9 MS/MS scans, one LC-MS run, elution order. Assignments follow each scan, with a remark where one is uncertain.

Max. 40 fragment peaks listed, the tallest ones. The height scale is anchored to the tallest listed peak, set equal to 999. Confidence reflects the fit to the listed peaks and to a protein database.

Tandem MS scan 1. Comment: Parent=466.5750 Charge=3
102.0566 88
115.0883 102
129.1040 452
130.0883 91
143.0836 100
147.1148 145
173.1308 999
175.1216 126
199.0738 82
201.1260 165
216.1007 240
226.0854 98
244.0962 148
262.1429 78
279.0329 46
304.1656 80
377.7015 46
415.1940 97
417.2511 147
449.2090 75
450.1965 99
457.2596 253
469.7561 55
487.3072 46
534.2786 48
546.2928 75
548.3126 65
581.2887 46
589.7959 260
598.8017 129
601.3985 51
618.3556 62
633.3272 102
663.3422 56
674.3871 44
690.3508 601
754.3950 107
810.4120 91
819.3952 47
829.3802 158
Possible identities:
1. SIEEKFDSAKDK as its M+1 isotope (high)
Fragment annotation: Imm-E = 102.0566, y1-H2O = 129.1040, y1-NH3 = 130.0883, y1 = 147.1148, a2 = 173.1308, b2 = 201.1260, y2 = 262.1429, y8++ = 469.7561, y9++ = 534.2786, y5 = 548.3126, y10-H2O++ = 589.7959, y10++ = 598.8017, y6 = 663.3422, y7 = 810.4120

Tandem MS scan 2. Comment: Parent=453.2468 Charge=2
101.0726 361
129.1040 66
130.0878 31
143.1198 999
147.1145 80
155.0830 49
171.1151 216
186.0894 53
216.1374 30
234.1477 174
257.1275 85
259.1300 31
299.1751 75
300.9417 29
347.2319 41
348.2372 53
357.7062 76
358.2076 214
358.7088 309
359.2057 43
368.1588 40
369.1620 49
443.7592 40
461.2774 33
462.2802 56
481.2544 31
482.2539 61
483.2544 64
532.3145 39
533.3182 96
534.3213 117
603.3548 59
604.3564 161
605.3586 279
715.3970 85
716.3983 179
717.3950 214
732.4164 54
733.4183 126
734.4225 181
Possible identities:
1. QTNALMAR as its M+1 isotope (low)
Fragment annotation: a1 = 101.0726

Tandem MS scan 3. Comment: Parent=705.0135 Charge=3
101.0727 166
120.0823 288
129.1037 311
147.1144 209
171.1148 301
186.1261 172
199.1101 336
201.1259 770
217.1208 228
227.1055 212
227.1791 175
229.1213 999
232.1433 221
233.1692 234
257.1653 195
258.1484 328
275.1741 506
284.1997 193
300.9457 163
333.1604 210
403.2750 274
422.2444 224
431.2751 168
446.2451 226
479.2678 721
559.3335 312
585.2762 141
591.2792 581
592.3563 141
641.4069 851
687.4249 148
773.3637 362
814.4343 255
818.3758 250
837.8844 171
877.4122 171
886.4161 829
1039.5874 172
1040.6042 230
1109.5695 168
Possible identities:
1. DLLPEGYTN(deam)AHSPHGQFTK (low)
2. DLLPEGYTNAHSPHGEFTK (very low)
Different peptides fit this precursor.
Fragment annotation (top candidate): Imm-Q = 101.0727, Imm-F = 120.0823, y1-H2O = 129.1037, y1 = 147.1144, a2 = 201.1259, b2 = 229.1213, int(GQF) = 333.1604, y16+++ = 591.2792, y14++ = 773.3637, y7 = 814.4343, y15++ = 837.8844, y16-H2O++ = 877.4122, y16++ = 886.4161, y10 = 1109.5695

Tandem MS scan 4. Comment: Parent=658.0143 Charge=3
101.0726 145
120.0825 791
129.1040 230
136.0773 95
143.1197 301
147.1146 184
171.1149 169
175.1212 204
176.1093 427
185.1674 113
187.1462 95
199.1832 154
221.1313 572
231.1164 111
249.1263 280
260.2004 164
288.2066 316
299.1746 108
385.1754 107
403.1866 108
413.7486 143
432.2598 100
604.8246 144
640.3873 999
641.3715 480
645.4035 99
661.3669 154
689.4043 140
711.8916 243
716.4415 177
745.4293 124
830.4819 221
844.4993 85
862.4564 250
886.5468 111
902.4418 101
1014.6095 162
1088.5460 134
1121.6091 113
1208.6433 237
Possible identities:
1. FTSDVTLSYQGK(cam)DVNLK (low)
2. FTSDVTLSYQGKD(cam)VNLK (very low)
The peaks do not settle the modification site.
Fragment annotation (top candidate): Imm-Q = 101.0726, Imm-F = 120.0825, y1-H2O = 129.1040, Imm-Y = 136.0773, y1 = 147.1146, a2 = 221.1313, b2-H2O = 231.1164, b2 = 249.1263, y2 = 260.2004, int(TSDV) = 403.1866, y10++ = 604.8246, y11++ = 661.3669, y12++ = 711.8916, y7 = 830.4819, y15++ = 862.4564, y9 = 1121.6091, y10 = 1208.6433

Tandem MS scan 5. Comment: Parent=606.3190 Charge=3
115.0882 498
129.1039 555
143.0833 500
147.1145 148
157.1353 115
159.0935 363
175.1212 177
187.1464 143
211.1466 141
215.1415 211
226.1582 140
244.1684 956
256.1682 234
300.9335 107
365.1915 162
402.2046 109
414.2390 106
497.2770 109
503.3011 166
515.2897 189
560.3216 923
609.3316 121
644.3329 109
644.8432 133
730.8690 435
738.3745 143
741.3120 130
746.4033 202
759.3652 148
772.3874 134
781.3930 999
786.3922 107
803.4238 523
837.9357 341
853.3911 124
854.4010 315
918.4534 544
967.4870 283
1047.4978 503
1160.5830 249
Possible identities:
1. AALTGDKLEN(deam)GWGSQIR (high)
Fragment annotation: a2 = 115.0882, b2 = 143.0833, Imm-W = 159.0935, y1 = 175.1212, int(LT-CO) = 187.1464, int(LT) = 215.1415, b3 = 256.1682, y6-NH3++ = 365.1915, int(TGDK) = 402.2046, b5 = 414.2390, y4 = 503.3011, y5 = 560.3216, y11++ = 644.8432, y13++ = 730.8690, y6 = 746.4033, y14-H2O++ = 772.3874, y14++ = 781.3930, y7-NH3 = 786.3922, y7 = 803.4238, y15++ = 837.9357, y8 = 918.4534, y9 = 1047.4978, y10 = 1160.5830

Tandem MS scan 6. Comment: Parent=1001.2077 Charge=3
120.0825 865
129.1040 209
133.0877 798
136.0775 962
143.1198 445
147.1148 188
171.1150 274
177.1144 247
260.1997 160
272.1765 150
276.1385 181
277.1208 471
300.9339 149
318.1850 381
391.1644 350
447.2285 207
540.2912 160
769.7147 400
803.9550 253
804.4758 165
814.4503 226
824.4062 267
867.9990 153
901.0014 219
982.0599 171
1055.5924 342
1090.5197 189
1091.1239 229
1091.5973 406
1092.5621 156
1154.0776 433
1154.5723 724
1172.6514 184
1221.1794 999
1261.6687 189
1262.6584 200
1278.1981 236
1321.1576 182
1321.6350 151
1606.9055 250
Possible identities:
1. GIFENPYAFEVKPQQHTLEESIALLK (fairly high)
Fragment annotation: Imm-F = 120.0825, y1-H2O = 129.1040, Imm-Y = 136.0775, a2 = 143.1198, y1 = 147.1148, b2 = 171.1150, y2 = 260.1997, int(FE) = 277.1208, b3 = 318.1850, int(FEN) = 391.1644, b4 = 447.2285, y14++ = 803.9550, y15++ = 867.9990, y17++ = 982.0599, y18++ = 1055.5924, y19++ = 1091.1239, y20++ = 1172.6514, y21++ = 1221.1794, y22++ = 1278.1981, y14 = 1606.9055

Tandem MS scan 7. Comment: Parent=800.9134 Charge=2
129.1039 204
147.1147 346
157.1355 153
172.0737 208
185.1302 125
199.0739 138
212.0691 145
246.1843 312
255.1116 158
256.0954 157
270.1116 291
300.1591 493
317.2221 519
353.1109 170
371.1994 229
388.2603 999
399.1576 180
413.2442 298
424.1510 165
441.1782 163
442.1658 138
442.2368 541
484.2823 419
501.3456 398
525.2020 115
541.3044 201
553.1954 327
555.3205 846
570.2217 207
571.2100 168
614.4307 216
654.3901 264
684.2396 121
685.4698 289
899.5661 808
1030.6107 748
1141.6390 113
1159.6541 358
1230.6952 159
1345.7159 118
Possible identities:
1. GN(-nh3)TDAEMVDALIAAVK (low)
Fragment annotation: y1-H2O = 129.1039, y1 = 147.1147, int(AL-CO) = 157.1355, int(AL) = 185.1302, int(N(-nh3)T) = 199.0739, y2 = 246.1843, b3 = 256.0954, int(DAL) = 300.1591, y3 = 317.2221, b4-H2O = 353.1109, y4 = 388.2603, int(DALI) = 413.2442, b5-H2O = 424.1510, b5 = 442.1658, y5 = 501.3456, b6-H2O = 553.1954, b6 = 571.2100, y6 = 614.4307, b7-H2O = 684.2396, y7 = 685.4698, y9 = 899.5661, y10 = 1030.6107, y11-H2O = 1141.6390, y11 = 1159.6541, y12 = 1230.6952, y13 = 1345.7159

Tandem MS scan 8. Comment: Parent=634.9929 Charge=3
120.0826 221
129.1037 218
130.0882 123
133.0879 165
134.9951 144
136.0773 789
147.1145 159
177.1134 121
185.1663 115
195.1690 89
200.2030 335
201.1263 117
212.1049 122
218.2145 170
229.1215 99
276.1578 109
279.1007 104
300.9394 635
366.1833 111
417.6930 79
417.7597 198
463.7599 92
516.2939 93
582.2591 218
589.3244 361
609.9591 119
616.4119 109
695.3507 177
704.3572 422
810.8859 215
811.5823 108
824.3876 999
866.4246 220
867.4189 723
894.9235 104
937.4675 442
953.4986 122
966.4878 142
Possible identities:
1. DIHDTLEIVYN(deam)ALEEK (high)
Fragment annotation: y1-H2O = 129.1037, y1-NH3 = 130.0882, Imm-Y = 136.0773, y1 = 147.1145, a2 = 201.1263, b2 = 229.1215, y2 = 276.1578, int(YN(deam)) = 279.1007, b3 = 366.1833, b5 = 582.2591, y5 = 589.3244, b6 = 695.3507, y6 = 704.3572, b7 = 824.3876, y7 = 867.4189, b8 = 937.4675, y8 = 966.4878

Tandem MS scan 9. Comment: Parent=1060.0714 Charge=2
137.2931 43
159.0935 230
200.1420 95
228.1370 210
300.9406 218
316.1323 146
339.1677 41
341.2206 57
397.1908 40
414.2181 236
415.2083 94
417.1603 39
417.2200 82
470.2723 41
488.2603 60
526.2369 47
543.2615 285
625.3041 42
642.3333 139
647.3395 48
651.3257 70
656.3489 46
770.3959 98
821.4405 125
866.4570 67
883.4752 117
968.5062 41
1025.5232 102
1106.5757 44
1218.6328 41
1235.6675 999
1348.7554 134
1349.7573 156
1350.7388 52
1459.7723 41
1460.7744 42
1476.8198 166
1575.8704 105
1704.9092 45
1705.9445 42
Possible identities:
1. NLWEVQLPLGFGLYAQNR as its M+1 isotope (high)
Fragment annotation: Imm-W = 159.0935, a2 = 200.1420, b2 = 228.1370, int(WE) = 316.1323, int(VQL) = 341.2206, b3-NH3 = 397.1908, b3 = 414.2181, y3 = 417.2200, y4 = 488.2603, b4-NH3 = 526.2369, b4 = 543.2615, b5-NH3 = 625.3041, b5 = 642.3333, y5 = 651.3257, b6 = 770.3959, y7 = 821.4405, b7-NH3 = 866.4570, b7 = 883.4752, y8 = 968.5062, y9 = 1025.5232, y11-NH3 = 1218.6328, y11 = 1235.6675, y12 = 1348.7554, y12 isotope = 1349.7573, y13-NH3 = 1459.7723, y13-NH3 isotope = 1460.7744, y13 = 1476.8198, y14 = 1575.8704, y15 = 1704.9092

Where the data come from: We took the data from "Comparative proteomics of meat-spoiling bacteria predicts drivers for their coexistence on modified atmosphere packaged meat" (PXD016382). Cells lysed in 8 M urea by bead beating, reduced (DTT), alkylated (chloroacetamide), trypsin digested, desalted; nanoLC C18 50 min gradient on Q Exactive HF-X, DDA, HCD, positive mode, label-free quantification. Sample conditions: material: bacterial cells; medium: meat simulation medium; time: exponential growth phase. The proteins had been digested by trypsin. The spectra come from Q Exactive HF-X, and fragmentation was by HCD.